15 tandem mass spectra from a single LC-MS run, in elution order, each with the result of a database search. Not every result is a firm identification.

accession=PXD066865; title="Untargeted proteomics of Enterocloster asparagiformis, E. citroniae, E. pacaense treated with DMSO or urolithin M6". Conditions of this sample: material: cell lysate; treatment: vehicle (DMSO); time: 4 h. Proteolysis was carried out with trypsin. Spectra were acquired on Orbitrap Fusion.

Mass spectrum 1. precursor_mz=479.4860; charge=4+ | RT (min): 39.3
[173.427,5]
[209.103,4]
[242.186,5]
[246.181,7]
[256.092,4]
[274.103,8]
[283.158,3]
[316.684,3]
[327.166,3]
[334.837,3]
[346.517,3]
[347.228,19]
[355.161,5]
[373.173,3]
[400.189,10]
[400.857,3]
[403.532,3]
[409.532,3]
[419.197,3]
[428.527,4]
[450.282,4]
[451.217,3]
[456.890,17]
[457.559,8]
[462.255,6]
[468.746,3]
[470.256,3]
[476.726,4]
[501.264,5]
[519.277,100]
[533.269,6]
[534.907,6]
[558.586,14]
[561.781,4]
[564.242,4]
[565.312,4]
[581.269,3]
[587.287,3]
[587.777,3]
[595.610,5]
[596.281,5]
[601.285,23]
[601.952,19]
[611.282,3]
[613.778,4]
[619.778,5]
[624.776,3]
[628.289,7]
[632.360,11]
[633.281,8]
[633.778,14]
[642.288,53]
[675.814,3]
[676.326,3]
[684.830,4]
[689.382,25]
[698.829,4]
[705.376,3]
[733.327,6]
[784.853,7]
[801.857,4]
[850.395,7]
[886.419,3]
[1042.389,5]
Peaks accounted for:
| m/z | ion |
|---|---|
| 246.181 | y2 |
| 347.228 | y3 |
| 462.255 | y4 |
| 519.277 | y5 |
| 632.360 | y6 |
| 316.684 | y6++ |
| 689.382 | y7 |
| 850.395 | y8 |
| 675.814 | y12++ |
| 733.327 | y13++ |
| 801.857 | y14++ |
| 534.907 | y14+++ |
| 558.586 | y15+++ |
| 601.285 | y16+++ |
| 451.217 | y16++++ |
| 242.186 | b2 |
| 450.282 | b4 |
| 565.312 | b5 |
| 283.158 | b5++ |
| 468.746 | b8++ |
| 533.269 | b9++ |
| 613.778 | b10++ |
| 642.288 | b11++ |
| 428.527 | b11+++ |
| 698.829 | b12++ |
| 784.853 | b14++ |
| 501.264 | y5-H2O |
| 633.281 | b11-H2O++ |
| 633.778 | b11-NH3++ |
| 209.103 | int. AH |
| 256.092 | int. GDT-H2O |
| 274.103 | int. GDT |
| 355.161 | int. DEK-H2O |
| 373.173 | int. DEK |
Peptide call: LKAHDEKNEC[+58.0055]GIGDTVK
Reliability: highly likely
Protein: Small ribosomal subunit protein uS17 (rpsQ, A0ABV2FX88)
Position in protein: 53-69
Taxon: Enterocloster citroniae
Neutral mass: 1913.915 Da

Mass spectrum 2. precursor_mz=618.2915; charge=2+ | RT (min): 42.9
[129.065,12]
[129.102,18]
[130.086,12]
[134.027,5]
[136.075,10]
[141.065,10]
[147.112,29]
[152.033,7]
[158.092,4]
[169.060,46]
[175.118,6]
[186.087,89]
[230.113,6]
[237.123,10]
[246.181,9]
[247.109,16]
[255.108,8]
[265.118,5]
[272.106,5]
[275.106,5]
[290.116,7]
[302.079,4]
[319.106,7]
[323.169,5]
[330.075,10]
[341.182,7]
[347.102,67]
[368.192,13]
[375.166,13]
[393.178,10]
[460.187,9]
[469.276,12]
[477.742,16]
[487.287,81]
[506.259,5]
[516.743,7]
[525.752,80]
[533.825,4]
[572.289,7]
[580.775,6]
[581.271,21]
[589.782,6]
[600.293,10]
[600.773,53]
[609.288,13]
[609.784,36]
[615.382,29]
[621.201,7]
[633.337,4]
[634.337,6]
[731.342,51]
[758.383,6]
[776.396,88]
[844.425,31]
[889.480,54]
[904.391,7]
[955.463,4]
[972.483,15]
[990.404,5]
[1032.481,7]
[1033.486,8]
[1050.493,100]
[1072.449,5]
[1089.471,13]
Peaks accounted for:
| m/z | ion |
|---|---|
| 147.112 | y1 |
| 246.181 | y2 |
| 487.287 | y5 |
| 615.382 | y6 |
| 776.396 | y7 |
| 889.480 | y8 |
| 1050.493 | y9 |
| 525.752 | y9++ |
| 589.782 | y10++ |
| 186.087 | b2 |
| 347.102 | b3 |
| 460.187 | b4 |
| 621.201 | b5 |
| 990.404 | b9 |
| 1089.471 | b10 |
| 129.102 | y1-H2O |
| 130.086 | y1-NH3 |
| 469.276 | y5-H2O |
| 758.383 | y7-H2O |
| 1032.481 | y9-H2O |
| 516.743 | y9-H2O++ |
| 580.775 | y10-H2O++ |
| 581.271 | y10-NH3++ |
| 169.060 | b2-NH3 |
| 330.075 | b3-NH3 |
| 1072.449 | b10-NH3 |
| 158.092 | a2 |
| 319.106 | a3 |
| 609.288 | prec-H2O++ |
| 609.784 | prec-NH3++ |
| 247.109 | int. C[+58.0055]L-CO |
| 275.106 | int. C[+58.0055]L |
| 290.116 | int. C[+58.0055]K |
| 341.182 | int. PGSV |
| 1033.486 | y9-H2O isotope |
Peptide call: GQC[+58.0055]LC[+58.0055]KPGSVK
Reliability: highly likely
Neutral mass: 1234.568 Da

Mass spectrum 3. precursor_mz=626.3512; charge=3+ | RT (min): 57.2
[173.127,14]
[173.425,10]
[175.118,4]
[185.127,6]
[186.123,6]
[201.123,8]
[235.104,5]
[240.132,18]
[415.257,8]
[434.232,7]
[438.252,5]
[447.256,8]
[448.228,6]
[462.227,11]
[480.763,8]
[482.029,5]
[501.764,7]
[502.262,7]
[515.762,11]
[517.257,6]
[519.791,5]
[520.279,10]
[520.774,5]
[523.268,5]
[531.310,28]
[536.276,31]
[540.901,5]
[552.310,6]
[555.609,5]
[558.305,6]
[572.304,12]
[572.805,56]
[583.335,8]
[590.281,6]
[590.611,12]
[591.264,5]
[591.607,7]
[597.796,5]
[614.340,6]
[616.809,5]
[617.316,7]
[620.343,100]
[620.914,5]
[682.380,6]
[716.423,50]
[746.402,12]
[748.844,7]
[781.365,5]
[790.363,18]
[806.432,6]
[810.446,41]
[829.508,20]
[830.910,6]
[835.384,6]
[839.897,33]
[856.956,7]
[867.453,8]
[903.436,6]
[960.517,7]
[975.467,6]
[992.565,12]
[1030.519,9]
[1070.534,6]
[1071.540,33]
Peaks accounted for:
| m/z | ion |
|---|---|
| 531.310 | y5 |
| 716.423 | y7 |
| 829.508 | y8 |
| 415.257 | y8++ |
| 992.565 | y9 |
| 746.402 | y13++ |
| 810.446 | y14++ |
| 583.335 | y15+++ |
| 552.310 | y10-NH3++ |
| 240.132 | b2-H2O |
| 867.453 | b7-H2O |
| 434.232 | b7-H2O++ |
| 1030.519 | b8-H2O |
| 515.762 | b8-H2O++ |
| 572.304 | b9-H2O++ |
| 806.432 | b14-H2O++ |
| 856.956 | b15-H2O++ |
| 620.343 | prec-H2O+++ |
| 173.127 | int. VT-CO |
| 186.123 | int. GK |
| 201.123 | int. VT |
Peptide call: EKKELEQYIGKPSVTK
Reliability: highly likely
PTMs: none
Mass error: +0.6 ppm
Backbone bonds with an ion: 7 of 15
Protein: Phosphoenolpyruvate-protein phosphotransferase (ptsI, C0D234)
Position in protein: 247-262
Taxon: [Clostridium] asparagiforme
Neutral mass: 1876.032 Da

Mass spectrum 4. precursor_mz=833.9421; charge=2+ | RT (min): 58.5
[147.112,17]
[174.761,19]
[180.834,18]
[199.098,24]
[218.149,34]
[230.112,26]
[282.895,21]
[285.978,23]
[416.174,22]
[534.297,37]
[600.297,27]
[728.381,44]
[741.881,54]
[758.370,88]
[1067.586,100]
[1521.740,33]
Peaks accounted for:
| m/z | ion |
|---|---|
| 147.112 | y1 |
| 218.149 | y2 |
| 1067.586 | y10 |
| 534.297 | y10++ |
| 741.881 | y14++ |
| 600.297 | b6 |
| 230.112 | int. TQ |
| 416.174 | int. TQAD |
Peptide call: ALTQADPERGPELAAK
Reliability: highly likely
PTMs: none
Mass error: +0.6 ppm
Backbone bonds with an ion: 4 of 15
Protein: SIS domain protein (CLOSTASPAR_05578, C0D8I0)
Position in protein: 77-92
Taxon: [Clostridium] asparagiforme
Neutral mass: 1665.870 Da

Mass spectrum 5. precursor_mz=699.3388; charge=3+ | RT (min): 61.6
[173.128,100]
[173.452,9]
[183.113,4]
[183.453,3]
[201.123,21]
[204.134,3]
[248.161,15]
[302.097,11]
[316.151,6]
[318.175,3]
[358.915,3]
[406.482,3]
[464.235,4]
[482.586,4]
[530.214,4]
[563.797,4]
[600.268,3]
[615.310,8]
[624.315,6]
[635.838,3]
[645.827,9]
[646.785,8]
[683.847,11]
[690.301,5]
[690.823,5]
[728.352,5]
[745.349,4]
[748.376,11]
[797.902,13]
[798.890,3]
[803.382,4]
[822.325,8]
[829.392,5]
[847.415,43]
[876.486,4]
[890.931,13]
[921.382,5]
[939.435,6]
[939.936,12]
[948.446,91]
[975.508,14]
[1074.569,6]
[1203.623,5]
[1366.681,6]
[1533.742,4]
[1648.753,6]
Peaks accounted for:
| m/z | ion |
|---|---|
| 248.161 | y2 |
| 464.235 | y4 |
| 847.415 | y8 |
| 975.508 | y9 |
| 1074.569 | y10 |
| 1203.623 | y11 |
| 1366.681 | y12 |
| 683.847 | y12++ |
| 748.376 | y13++ |
| 797.902 | y14++ |
| 890.931 | y16++ |
| 948.446 | y17++ |
| 201.123 | b2 |
| 316.151 | b3 |
| 939.435 | y17-H2O++ |
| 939.936 | y17-NH3++ |
| 183.113 | b2-H2O |
| 173.128 | a2 |
| 302.097 | int. DGE |
Peptide call: TVDGEVEYEVKPGTQTDTK
Reliability: almost certain
PTMs: none
Mass error: -0.5 ppm
Backbone bonds with an ion: 11 of 18
Neutral mass: 2094.995 Da

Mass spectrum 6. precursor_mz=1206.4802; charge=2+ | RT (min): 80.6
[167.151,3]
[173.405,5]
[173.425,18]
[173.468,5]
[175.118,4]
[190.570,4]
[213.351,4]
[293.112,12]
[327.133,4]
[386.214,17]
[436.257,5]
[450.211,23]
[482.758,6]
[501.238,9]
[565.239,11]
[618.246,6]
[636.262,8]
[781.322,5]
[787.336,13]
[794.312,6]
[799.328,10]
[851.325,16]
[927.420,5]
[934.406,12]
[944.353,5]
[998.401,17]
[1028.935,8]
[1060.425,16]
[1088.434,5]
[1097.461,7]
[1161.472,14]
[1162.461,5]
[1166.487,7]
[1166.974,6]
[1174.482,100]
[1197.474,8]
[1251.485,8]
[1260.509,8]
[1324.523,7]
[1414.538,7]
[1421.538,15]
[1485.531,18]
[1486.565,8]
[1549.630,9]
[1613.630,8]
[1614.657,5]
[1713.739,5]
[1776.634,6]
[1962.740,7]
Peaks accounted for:
| m/z | ion |
|---|---|
| 175.118 | y1 |
| 450.211 | y4 |
| 565.239 | y5 |
| 794.312 | y8 |
| 851.325 | y9 |
| 998.401 | y10 |
| 1161.472 | y11 |
| 1324.523 | y12 |
| 1485.531 | y13 |
| 1613.630 | y14 |
| 1060.425 | y18++ |
| 293.112 | b2 |
| 636.262 | b5 |
| 799.328 | b6 |
| 927.420 | b7 |
| 1088.434 | b8 |
| 1251.485 | b9 |
| 1414.538 | b10 |
| 781.322 | b11++ |
| 1962.740 | b16 |
| 386.214 | y4-CH4SO |
| 501.238 | y5-CH4SO |
| 787.336 | y9-CH4SO |
| 1097.461 | y11-CH4SO |
| 1421.538 | y13-CH4SO |
| 1549.630 | y14-CH4SO |
| 944.353 | y16-NH3++ |
| 618.246 | b5-H2O |
| 1174.482 | prec-CH4SO++ |
| 1197.474 | prec-H2O++ |
| 327.133 | int. YY |
Peptide call: YESQQYKC[+58.0055]YYFGGGDDGAM[+15.9949]R
Reliability: highly likely
Protein: Glucan-binding YG repeat protein (ABID13_002364, A0ABV2FXG7)
Position in protein: 402-421
Taxon: Enterocloster citroniae
Neutral mass: 2410.946 Da

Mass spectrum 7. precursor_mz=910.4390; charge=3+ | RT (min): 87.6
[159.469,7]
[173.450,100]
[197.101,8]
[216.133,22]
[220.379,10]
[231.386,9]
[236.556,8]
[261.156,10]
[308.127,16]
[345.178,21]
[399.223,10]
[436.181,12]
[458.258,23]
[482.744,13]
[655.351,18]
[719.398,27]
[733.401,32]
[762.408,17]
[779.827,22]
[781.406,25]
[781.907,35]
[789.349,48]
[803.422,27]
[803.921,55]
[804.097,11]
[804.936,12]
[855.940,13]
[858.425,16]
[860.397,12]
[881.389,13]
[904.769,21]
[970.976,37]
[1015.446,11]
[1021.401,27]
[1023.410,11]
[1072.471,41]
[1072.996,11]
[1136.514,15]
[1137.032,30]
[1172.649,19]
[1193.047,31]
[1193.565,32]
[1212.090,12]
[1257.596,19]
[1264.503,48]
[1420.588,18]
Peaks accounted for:
| m/z | ion |
|---|---|
| 308.127 | y2 |
| 436.181 | y4 |
| 789.349 | y7 |
| 860.397 | y8 |
| 1021.401 | y9 |
| 1264.503 | y11 |
| 1420.588 | y13 |
| 1072.471 | y20++ |
| 1136.514 | y21++ |
| 1193.047 | y22++ |
| 1257.596 | y23++ |
| 216.133 | b2 |
| 345.178 | b3 |
| 458.258 | b4 |
| 1172.649 | b11 |
| 655.351 | b12++ |
| 733.401 | b14++ |
| 970.976 | b18++ |
| 399.223 | b7-NH3++ |
| 904.769 | prec-NH3+++ |
Peptide call: SKEIKDISGLTHGVGWC[+58.0055]APQQGAC[+58.0055]K
Reliability: highly likely
Protein: NIF system FeS cluster assembly NifU N-terminal domain-containing protein (CLOSTASPAR_01820, C0CXU5)
Position in protein: 33-57
Taxon: [Clostridium] asparagiforme
Neutral mass: 2728.295 Da

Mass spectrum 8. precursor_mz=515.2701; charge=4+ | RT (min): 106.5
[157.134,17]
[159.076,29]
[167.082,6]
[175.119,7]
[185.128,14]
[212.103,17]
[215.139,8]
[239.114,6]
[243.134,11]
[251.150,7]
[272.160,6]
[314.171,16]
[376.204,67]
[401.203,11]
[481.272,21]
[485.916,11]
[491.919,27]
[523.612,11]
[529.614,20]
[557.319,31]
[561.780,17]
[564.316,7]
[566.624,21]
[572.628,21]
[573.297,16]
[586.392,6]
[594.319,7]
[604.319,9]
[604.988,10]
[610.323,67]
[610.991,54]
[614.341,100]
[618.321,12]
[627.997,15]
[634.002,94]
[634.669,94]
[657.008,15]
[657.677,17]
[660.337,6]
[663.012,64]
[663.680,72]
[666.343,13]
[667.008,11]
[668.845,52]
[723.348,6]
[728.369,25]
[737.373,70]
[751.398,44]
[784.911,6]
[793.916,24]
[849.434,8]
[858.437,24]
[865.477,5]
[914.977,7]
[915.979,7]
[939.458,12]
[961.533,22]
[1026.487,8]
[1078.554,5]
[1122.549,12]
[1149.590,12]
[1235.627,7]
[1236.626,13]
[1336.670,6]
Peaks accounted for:
| m/z | ion |
|---|---|
| 175.119 | y1 |
| 557.319 | y4 |
| 614.341 | y5 |
| 751.398 | y6 |
| 376.204 | y6++ |
| 961.533 | y8 |
| 481.272 | y8++ |
| 1122.549 | y9 |
| 561.780 | y9++ |
| 1235.627 | y10 |
| 618.321 | y10++ |
| 1336.670 | y11 |
| 668.845 | y11++ |
| 737.373 | y12++ |
| 491.919 | y12+++ |
| 793.916 | y13++ |
| 529.614 | y13+++ |
| 858.437 | y14++ |
| 572.628 | y14+++ |
| 914.977 | y15++ |
| 610.323 | y15+++ |
| 634.002 | y16+++ |
| 663.012 | y17+++ |
| 159.076 | b2 |
| 849.434 | b16++ |
| 566.624 | b16+++ |
| 660.337 | y11-NH3++ |
| 728.369 | y12-H2O++ |
| 784.911 | y13-H2O++ |
| 212.103 | b3-H2O |
| 157.134 | int. AL-CO |
| 185.128 | int. AL |
| 215.139 | int. TL |
| 239.114 | int. HT |
| 243.134 | int. LE |
| 251.150 | int. IH |
| 272.160 | int. SAL |
| 314.171 | int. ALE |
| 401.203 | int. SALE |
Peptide call: ASALEIHTLC[+58.0055]PLHGPVWR
Reliability: highly likely
Neutral mass: 2057.051 Da

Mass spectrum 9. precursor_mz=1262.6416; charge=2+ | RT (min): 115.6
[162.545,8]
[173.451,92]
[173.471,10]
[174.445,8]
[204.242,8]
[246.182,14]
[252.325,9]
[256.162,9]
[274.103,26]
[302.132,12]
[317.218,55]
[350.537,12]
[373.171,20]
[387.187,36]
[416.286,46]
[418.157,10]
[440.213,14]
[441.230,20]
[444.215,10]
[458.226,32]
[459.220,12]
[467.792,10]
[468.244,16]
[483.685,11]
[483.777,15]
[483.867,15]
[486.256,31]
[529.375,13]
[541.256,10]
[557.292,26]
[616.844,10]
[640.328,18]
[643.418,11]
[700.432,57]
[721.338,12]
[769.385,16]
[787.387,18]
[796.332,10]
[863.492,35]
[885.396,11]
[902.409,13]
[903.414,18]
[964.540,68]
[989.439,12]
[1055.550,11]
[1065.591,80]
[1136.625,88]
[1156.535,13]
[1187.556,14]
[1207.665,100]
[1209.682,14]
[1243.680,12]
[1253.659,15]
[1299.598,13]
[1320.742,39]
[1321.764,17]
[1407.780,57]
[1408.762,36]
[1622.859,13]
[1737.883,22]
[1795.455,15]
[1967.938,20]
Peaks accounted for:
| m/z | ion |
|---|---|
| 246.182 | y2 |
| 317.218 | y3 |
| 416.286 | y4 |
| 529.375 | y5 |
| 643.418 | y6 |
| 700.432 | y7 |
| 863.492 | y8 |
| 964.540 | y9 |
| 1065.591 | y10 |
| 1136.625 | y11 |
| 1207.665 | y12 |
| 1320.742 | y13 |
| 1407.780 | y14 |
| 1622.859 | y16 |
| 1737.883 | y17 |
| 302.132 | b3 |
| 373.171 | b4 |
| 486.256 | b5 |
| 557.292 | b6 |
| 787.387 | b8 |
| 902.409 | b9 |
| 989.439 | b10 |
| 468.244 | b5-H2O |
| 640.328 | b7-H2O |
| 769.385 | b8-H2O |
| 1299.598 | b13-H2O |
| 256.162 | int. ALA |
| 274.103 | int. SDA |
| 387.187 | int. SDAL |
| 418.157 | int. DSQS |
Peptide call: VSDALATEDSQSLAATTYGNIVAVK
Reliability: almost certain
PTMs: none
Mass error: -0.7 ppm
Backbone bonds with an ion: 20 of 24
Protein: MetQ/NlpA family ABC transporter substrate-binding protein (WMQ36_22105, A0ABV1DBB4)
Position in protein: 248-272
Taxon: Enterocloster hominis
Neutral mass: 2523.269 Da

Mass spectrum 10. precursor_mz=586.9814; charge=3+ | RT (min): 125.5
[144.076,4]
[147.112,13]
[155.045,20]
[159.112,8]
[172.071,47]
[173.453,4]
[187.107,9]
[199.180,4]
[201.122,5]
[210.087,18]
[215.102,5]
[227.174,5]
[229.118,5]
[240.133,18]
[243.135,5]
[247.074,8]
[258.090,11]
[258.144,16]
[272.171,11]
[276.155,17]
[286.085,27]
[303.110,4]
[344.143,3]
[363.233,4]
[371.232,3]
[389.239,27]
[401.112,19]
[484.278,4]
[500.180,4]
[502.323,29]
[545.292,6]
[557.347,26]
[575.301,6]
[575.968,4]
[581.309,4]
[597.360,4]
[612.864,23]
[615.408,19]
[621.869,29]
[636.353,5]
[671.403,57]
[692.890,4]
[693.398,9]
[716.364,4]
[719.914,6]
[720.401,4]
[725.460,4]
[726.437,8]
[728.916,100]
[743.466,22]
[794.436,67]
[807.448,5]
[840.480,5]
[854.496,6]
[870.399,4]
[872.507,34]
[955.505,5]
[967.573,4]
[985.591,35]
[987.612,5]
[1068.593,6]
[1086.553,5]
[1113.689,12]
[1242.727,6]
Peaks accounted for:
| m/z | ion |
|---|---|
| 147.112 | y1 |
| 276.155 | y2 |
| 389.239 | y3 |
| 502.323 | y4 |
| 615.408 | y5 |
| 743.466 | y6 |
| 872.507 | y7 |
| 985.591 | y8 |
| 1113.689 | y9 |
| 557.347 | y9++ |
| 1242.727 | y10 |
| 621.869 | y10++ |
| 671.403 | y11++ |
| 728.916 | y12++ |
| 794.436 | y13++ |
| 172.071 | b2 |
| 303.110 | b3 |
| 258.144 | y2-H2O |
| 371.232 | y3-H2O |
| 725.460 | y6-H2O |
| 726.437 | y6-NH3 |
| 363.233 | y6-H2O++ |
| 854.496 | y7-H2O |
| 967.573 | y8-H2O |
| 612.864 | y10-H2O++ |
| 719.914 | y12-H2O++ |
| 720.401 | y12-NH3++ |
| 155.045 | b2-NH3 |
| 286.085 | b3-NH3 |
| 401.112 | b4-NH3 |
| 500.180 | b5-NH3 |
| 870.399 | b8-NH3 |
| 144.076 | a2 |
| 581.309 | prec-NH3+++ |
| 187.107 | int. DV-CO |
| 199.180 | int. II-CO |
| 201.122 | int. VE-CO |
| 215.102 | int. DV |
| 227.174 | int. II |
| 229.118 | int. VE |
| 243.135 | int. LE |
| 247.074 | int. MD |
| 344.143 | int. DVE |
| 484.278 | int. LEQI |
Peptide call: GNMDVEKLEQIILEK
Reliability: almost certain
PTMs: none
Mass error: -0.5 ppm
Backbone bonds with an ion: 13 of 14
Protein: Tryptophanase (ABID13_005285, A0A3E2VBV3)
Position in protein: 158-172
Taxon: Enterocloster citroniae
Neutral mass: 1757.922 Da

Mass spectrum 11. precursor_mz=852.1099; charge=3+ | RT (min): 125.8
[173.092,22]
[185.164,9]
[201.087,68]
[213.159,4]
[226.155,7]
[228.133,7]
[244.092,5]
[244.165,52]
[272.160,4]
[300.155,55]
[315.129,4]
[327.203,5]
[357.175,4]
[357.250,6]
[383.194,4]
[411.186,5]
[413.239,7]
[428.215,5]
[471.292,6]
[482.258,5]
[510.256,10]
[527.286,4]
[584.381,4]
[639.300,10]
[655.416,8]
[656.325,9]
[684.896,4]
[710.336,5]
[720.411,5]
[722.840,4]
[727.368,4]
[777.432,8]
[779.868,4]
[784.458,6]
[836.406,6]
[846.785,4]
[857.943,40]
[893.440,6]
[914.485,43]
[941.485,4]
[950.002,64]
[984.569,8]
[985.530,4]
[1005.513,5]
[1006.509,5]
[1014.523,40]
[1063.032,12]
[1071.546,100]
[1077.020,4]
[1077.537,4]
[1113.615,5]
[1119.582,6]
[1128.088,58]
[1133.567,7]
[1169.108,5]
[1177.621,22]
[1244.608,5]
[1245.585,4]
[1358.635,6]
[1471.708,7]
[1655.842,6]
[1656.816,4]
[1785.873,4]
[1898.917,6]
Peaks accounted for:
| m/z | ion |
|---|---|
| 244.165 | y2 |
| 357.250 | y3 |
| 471.292 | y4 |
| 584.381 | y5 |
| 655.416 | y6 |
| 784.458 | y7 |
| 984.569 | y9 |
| 1113.615 | y10 |
| 684.896 | y12++ |
| 720.411 | y13++ |
| 777.432 | y14++ |
| 857.943 | y15++ |
| 914.485 | y16++ |
| 950.002 | y17++ |
| 1014.523 | y18++ |
| 1071.546 | y19++ |
| 1128.088 | y20++ |
| 1177.621 | y21++ |
| 201.087 | b2 |
| 300.155 | b3 |
| 413.239 | b4 |
| 527.286 | b5 |
| 656.325 | b6 |
| 727.368 | b7 |
| 226.155 | y2-H2O |
| 941.485 | y17-NH3++ |
| 1005.513 | y18-H2O++ |
| 1063.032 | y19-NH3++ |
| 1119.582 | y20-NH3++ |
| 1169.108 | y21-NH3++ |
| 510.256 | b5-NH3 |
| 639.300 | b6-NH3 |
| 710.336 | b7-NH3 |
| 173.092 | a2 |
| 272.160 | a3 |
| 185.164 | int. VL-CO |
| 213.159 | int. VL |
| 228.133 | int. LN |
| 244.092 | int. NE |
| 315.129 | int. NEA |
| 327.203 | int. VLN |
| 357.175 | int. LNE |
| 428.215 | int. LNEA |
Peptide call: AEVLNEALC[+58.0055]NARVESIEALNIPK
Reliability: highly likely
Protein: Phosphotransferase (ABID13_002155, A0A3E2V3K6)
Position in protein: 32-54
Taxon: Enterocloster citroniae
Neutral mass: 2553.308 Da

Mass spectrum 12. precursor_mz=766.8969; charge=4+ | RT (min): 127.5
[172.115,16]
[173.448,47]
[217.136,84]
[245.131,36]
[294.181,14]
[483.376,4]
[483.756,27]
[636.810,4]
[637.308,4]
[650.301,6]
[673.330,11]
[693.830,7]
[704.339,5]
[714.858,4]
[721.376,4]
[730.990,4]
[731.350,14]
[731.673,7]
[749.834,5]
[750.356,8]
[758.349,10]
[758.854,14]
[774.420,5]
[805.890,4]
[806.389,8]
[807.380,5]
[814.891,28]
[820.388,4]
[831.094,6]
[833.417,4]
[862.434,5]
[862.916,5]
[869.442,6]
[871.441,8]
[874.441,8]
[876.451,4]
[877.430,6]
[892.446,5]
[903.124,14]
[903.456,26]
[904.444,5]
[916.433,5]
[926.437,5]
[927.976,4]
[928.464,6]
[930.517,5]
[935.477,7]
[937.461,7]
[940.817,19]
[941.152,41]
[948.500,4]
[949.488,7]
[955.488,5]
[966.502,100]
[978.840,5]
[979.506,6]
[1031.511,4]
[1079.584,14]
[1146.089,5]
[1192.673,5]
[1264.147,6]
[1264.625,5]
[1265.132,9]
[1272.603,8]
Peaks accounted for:
| m/z | ion |
|---|---|
| 294.181 | y2 |
| 869.442 | y7 |
| 966.502 | y8 |
| 483.756 | y8++ |
| 1079.584 | y9 |
| 1192.673 | y10 |
| 721.376 | y18+++ |
| 1146.089 | y19++ |
| 831.094 | y21+++ |
| 903.124 | y23+++ |
| 940.817 | y24+++ |
| 245.131 | b2 |
| 774.420 | b7 |
| 903.456 | b8 |
| 1031.511 | b9 |
| 758.854 | b13++ |
| 948.500 | y8-H2O |
| 949.488 | y8-NH3 |
| 750.356 | b13-NH3++ |
| 217.136 | a2 |
| 673.330 | int. PFQKGD |
| 941.152 | y24+++ isotope |
Peptide call: MILSETVEQREEALNELIPFQKGDFK
Reliability: highly likely
PTMs: none
Mass error: -0.1 ppm
Backbone bonds with an ion: 12 of 25
Neutral mass: 3063.558 Da

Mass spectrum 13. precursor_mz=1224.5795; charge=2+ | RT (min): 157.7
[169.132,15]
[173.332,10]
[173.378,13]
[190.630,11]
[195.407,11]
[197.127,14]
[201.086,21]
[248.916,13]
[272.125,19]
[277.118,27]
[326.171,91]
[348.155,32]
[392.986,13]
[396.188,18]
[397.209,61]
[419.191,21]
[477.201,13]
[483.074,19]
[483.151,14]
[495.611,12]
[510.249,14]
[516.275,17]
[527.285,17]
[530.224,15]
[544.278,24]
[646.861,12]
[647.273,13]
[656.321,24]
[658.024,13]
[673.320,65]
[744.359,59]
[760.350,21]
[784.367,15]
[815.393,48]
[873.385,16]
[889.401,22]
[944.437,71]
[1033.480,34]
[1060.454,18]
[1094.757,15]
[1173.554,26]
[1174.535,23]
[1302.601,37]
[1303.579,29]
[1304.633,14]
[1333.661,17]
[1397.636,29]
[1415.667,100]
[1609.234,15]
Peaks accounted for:
| m/z | ion |
|---|---|
| 1033.480 | y10 |
| 527.285 | b5 |
| 656.321 | b6 |
| 1060.454 | b10 |
| 1173.554 | b11 |
| 1302.601 | b12 |
| 1415.667 | b13 |
| 201.086 | y2-H2O |
| 272.125 | y3-H2O |
| 396.188 | b4-H2O |
| 510.249 | b5-NH3 |
| 1397.636 | b13-H2O |
| 326.171 | int. PVE |
| 348.155 | int. EAF |
| 397.209 | int. PVEA |
| 419.191 | int. AFEA |
| 544.278 | int. PVEAF |
| 673.320 | int. PVEAFE |
Peptide call: QGEVLEGAM(ox)EIEIPVEAFEAAEA
Reliability: highly likely
PTMs: oxidation on M9
Mass error: +1.2 ppm
Backbone bonds with an ion: 6 of 22
Protein: Small ribosomal subunit protein uS2 (rpsB, C0D9G4)
Position in protein: 127-149
Taxon: [Clostridium] asparagiforme
Neutral mass: 2447.144 Da

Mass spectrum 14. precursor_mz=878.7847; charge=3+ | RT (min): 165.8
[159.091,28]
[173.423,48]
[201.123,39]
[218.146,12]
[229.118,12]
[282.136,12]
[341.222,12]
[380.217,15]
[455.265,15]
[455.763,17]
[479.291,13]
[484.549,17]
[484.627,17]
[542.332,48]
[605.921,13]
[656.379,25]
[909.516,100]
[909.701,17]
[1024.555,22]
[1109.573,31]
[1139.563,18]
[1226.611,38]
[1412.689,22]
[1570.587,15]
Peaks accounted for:
| m/z | ion |
|---|---|
| 542.332 | y6 |
| 656.379 | y7 |
| 909.516 | y10 |
| 455.265 | y10++ |
| 1024.555 | y11 |
| 1139.563 | y12 |
| 1226.611 | y13 |
| 1412.689 | y14 |
| 229.118 | b2 |
| 1109.573 | b10 |
| 201.123 | a2 |
| 341.222 | int. LIN |
| 159.091 | imm(W) |
| 455.763 | y10++ isotope |
Peptide call: DISPNELINIIWSDDPGVNPGGALK
Reliability: highly likely
PTMs: none
Mass error: -0.5 ppm
Backbone bonds with an ion: 9 of 24
Protein: BTAD domain-containing putative transcriptional regulator (WMQ36_20215, A0ABV1DA91)
Position in protein: 53-77
Taxon: Enterocloster hominis
Neutral mass: 2633.332 Da

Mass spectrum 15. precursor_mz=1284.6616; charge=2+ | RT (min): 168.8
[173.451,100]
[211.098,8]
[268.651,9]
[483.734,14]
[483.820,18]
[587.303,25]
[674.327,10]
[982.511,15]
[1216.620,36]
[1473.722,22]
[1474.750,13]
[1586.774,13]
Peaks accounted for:
| m/z | ion |
|---|---|
| 587.303 | y5 |
| 674.327 | y6 |
| 1216.620 | y11 |
| 1473.722 | y14 |
| 982.511 | b9 |
Peptide call: GLDNNLLELIAADPAFNLSPDDLK
Reliability: about even
Neutral mass: 2567.309 Da